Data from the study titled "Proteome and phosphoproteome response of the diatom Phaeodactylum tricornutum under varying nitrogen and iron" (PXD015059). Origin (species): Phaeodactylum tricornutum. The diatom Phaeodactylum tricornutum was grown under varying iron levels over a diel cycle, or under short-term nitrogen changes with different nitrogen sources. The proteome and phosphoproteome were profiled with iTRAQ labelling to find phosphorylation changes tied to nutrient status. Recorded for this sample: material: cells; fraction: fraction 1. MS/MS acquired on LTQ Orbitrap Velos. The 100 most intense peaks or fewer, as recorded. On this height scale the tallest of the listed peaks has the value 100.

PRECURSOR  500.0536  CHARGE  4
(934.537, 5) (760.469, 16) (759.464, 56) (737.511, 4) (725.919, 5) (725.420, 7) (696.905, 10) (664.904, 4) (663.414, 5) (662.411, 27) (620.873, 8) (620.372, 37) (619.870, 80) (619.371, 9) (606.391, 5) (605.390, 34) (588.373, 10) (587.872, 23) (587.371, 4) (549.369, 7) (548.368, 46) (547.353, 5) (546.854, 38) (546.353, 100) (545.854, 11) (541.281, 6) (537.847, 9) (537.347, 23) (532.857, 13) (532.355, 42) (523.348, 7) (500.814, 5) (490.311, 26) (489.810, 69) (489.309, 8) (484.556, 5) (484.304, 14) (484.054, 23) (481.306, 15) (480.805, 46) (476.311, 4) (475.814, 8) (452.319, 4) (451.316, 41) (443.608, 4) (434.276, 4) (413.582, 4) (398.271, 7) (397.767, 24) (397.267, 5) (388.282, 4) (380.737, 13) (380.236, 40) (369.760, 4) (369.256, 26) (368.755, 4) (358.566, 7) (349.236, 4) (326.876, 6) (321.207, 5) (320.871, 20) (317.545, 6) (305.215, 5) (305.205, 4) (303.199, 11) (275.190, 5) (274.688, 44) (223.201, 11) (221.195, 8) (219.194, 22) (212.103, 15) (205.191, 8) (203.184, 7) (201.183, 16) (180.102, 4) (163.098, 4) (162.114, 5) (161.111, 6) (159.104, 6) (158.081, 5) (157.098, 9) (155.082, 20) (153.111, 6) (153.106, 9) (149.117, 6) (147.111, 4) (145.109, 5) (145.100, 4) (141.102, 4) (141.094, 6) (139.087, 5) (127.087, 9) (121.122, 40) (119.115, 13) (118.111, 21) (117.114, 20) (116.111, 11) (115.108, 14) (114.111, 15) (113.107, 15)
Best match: [iTRAQ8plex]-K[iTRAQ8plex]GPSLM[Oxidation]PGGPK[iTRAQ8plex] [99%]
Mods: an iTRAQ 8-plex tag on the N-terminus, an iTRAQ 8-plex tag on K1, oxidation on M6 and an iTRAQ 8-plex tag on K11
Error: -2.7 ppm
Share of listed intensity explained: 75%
Cleavages seen: 9 of 10
Precursor neutral mass: 1996.185 Da
Order not fixed by the main ion series: P3-S4
Peak annotations:
451.316 y_1
548.368 y_2
274.688 y_2 2+
605.390 y_3
303.199 y_3 2+
662.411 y_4
759.464 y_5
380.236 y_5 2+
737.511 b_1
369.256 b_1 2+
397.767 b_2 2+
489.810 b_4 2+
546.353 b_5 2+
619.870 b_6 2+
696.905 b_8 2+
725.420 b_9 2+
587.371 y_3-H2O
480.805 b_4-H2O 2+
537.347 b_5-H2O 2+
484.054 parent-CH4SO 4+
127.087 int. GP-CO
155.082 int. GP
212.103 int. PGG
305.215 cleaved tag
113.107 reporter ion
114.111 reporter ion
115.108 reporter ion
116.111 reporter ion
117.114 reporter ion
118.111 reporter ion
119.115 reporter ion
121.122 reporter ion
275.190 y_2 2+ M+1
369.760 b_1 2+ M+1
380.737 y_5 2+ M+1
398.271 b_2 2+ M+1
452.319 y_1 M+1
481.306 b_4-H2O 2+ M+1
484.304 parent-CH4SO 4+ M+1
484.556 parent-CH4SO 4+ M+2
490.311 b_4 2+ M+1
537.847 b_5-H2O 2+ M+1
546.854 b_5 2+ M+1
547.353 b_5 2+ M+2
549.369 y_2 M+1
606.391 y_3 M+1
620.372 b_6 2+ M+1
620.873 b_6 2+ M+2
663.414 y_4 M+1
725.919 b_9 2+ M+1
760.469 y_5 M+1